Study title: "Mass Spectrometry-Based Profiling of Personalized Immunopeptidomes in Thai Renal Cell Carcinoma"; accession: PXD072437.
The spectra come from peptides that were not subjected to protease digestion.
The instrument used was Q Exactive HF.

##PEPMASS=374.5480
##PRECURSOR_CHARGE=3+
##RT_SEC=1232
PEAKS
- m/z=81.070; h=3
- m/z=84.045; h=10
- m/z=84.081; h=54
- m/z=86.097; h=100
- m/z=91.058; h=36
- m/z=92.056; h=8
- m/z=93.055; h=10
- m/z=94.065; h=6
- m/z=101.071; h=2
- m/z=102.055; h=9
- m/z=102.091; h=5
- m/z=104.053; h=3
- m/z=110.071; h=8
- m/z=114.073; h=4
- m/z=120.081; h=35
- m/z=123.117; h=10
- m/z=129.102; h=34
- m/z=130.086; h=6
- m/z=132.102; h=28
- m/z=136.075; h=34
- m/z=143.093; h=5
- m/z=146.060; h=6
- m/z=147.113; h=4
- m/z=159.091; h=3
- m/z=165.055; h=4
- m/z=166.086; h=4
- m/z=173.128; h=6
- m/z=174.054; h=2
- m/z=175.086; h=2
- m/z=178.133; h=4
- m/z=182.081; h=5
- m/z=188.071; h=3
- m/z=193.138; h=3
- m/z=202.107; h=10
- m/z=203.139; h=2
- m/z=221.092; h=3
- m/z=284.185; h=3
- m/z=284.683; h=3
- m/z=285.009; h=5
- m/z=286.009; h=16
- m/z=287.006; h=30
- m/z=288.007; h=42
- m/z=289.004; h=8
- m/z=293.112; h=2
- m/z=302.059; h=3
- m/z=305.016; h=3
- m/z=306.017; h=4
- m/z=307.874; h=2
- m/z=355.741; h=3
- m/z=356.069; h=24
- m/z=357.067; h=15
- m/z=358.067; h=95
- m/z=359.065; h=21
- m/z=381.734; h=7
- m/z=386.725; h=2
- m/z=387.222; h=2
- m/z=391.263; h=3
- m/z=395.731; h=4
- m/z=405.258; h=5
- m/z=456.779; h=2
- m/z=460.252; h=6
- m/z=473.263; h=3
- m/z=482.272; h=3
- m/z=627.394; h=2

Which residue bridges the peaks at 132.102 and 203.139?
The match is alanine (A): gap 71.037, residue mass 71.037.

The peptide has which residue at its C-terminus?
L/I = leucine or isoleucine.

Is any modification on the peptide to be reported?
Nope.

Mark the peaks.
84.05 [imm(E-H2O)] | 84.08 [imm(K-NH3)] | 86.10 [imm(L/I)] | 101.07 [imm(Q)] | 102.06 [imm(E)] | 120.08 [b2-H2O(2+)] | 132.10 [y1] | 136.08 [imm(Y)] | 203.14 [y2] | 386.73 [b6-H2O(2+)] | 387.22 [b6-NH3(2+)] | 395.73 [b6(2+)] | 460.25 [b7(2+)] | 627.39 [b5]

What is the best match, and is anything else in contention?
KQRTLYEAL
Estimated probability: 95%
Close rivals: none found

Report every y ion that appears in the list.
y1 and y2.

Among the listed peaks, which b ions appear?
b5, b6 and b7.